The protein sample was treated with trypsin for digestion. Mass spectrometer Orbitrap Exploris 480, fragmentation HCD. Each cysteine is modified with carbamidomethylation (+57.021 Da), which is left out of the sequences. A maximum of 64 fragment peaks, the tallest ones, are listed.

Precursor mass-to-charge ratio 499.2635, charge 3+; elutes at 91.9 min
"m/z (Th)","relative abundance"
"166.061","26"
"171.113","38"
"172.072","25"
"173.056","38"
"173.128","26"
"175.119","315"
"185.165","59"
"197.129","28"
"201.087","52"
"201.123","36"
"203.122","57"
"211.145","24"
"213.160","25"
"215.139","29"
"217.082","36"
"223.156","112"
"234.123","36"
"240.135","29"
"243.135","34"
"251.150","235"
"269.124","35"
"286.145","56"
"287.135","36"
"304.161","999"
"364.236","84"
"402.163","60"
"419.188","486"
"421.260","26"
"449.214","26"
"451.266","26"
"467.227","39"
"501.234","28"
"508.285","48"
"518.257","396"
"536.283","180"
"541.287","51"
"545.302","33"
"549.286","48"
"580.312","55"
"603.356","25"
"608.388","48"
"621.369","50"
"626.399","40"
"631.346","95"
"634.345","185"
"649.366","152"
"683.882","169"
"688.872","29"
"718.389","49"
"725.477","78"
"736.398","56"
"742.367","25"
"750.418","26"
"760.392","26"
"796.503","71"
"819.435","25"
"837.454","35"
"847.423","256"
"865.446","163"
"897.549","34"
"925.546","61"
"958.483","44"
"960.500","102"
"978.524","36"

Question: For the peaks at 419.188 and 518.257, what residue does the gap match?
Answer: For a gap of 99.069, the match is valine (V), with residue mass 99.068.

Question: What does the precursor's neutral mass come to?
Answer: Neutral mass = 3 × (m/z − 1.00728) = 1494.769 Da.

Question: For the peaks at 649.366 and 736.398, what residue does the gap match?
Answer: It works out to 87.032, which fits serine (S) (residue mass 87.032).

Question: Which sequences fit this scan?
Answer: DGLLHISEIVN(deam)ER (prob. 99%)

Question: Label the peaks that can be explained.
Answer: 171.113 int(GL); 173.056 b2; 173.128 int(IS-28); 175.119 y1; 185.165 int(IV-28); 201.123 int(IS); 213.160 int(IV); 215.139 int(EI-28); 217.082 int(SE); 223.156 int(LH-28); 243.135 int(EI); 251.150 int(LH); 287.135 y2-17; 304.161 y2; 364.236 int(LLH); 402.163 y3-17; 419.188 y3; 421.260 int(GLLH); 451.266 int(LHIS); 467.227 int(HISE); 501.234 y4-17; 508.285 a5; 518.257 y4; 536.283 b5; 549.286 y9^2; 621.369 a6; 631.346 y5; 649.366 b6; 718.389 b7-18; 736.398 b7; 742.367 y6-18; 760.392 y6; 847.423 y7; 865.446 b8; 960.500 y8; 978.524 b9

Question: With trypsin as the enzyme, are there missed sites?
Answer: Missed sites: 0.

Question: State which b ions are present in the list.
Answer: b2, b5, b6, b7, b8 and b9.

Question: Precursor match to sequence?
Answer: The error is +0.6 ppm, given a calculated m/z of 499.2632.

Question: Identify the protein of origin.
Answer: Polyribonucleotide nucleotidyltransferase (pnp, Q1LPW7), residues 648 to 660.